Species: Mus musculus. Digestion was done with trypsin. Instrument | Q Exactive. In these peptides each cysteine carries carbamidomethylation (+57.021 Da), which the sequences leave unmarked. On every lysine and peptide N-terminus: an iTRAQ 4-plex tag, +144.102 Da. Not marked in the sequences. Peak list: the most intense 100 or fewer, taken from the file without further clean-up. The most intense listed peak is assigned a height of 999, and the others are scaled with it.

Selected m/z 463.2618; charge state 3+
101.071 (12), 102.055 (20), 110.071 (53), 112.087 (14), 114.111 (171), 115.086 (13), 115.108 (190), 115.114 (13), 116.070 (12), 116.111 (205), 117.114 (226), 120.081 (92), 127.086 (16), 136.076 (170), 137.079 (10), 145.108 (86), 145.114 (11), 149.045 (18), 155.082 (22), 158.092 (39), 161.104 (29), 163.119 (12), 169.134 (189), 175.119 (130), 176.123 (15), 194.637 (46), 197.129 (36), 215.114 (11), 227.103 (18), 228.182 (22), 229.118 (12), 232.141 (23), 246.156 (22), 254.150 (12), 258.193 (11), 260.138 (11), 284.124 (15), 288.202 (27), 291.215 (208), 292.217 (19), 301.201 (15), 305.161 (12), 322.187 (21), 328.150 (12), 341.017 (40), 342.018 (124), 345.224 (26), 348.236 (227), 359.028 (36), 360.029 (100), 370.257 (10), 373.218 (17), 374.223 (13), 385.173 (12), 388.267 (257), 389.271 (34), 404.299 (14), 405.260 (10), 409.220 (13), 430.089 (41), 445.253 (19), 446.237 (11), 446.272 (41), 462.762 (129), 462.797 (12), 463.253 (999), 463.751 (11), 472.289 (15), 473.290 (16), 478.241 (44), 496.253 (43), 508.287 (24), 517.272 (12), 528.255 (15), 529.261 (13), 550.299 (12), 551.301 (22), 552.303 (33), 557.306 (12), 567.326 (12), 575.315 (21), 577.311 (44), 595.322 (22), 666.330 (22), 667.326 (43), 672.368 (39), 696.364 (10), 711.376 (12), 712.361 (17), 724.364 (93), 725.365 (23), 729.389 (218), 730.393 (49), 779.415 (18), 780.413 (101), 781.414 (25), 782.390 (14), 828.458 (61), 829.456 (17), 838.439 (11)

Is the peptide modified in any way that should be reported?
No modifications to list.

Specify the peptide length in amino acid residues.
9 amino acid residues.

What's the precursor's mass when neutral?
The expression (m/z − 1.00728) × 3 evaluates to 1386.764 Da.

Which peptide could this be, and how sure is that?
TYSVEYLPK
Reliability: firm, 99%

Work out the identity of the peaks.
mz,ion
388.267,y2
117.114,tag reporter
291.215,y1
116.111,tag reporter
115.108,tag reporter
114.111,tag reporter
136.076,immonium Y
724.364,b5
145.108,whole tag
194.637,y2(2+)
577.311,b4-18
478.241,b3-18
496.253,b3
389.271,y2 iso1
725.365,b5 iso1
246.156,b1
595.322,b4
102.055,immonium E
292.217,y1 iso1
409.220,b2
115.114,tag reporter
567.326,a4
370.257,y2-18
137.079,immonium Y iso1
696.364,a5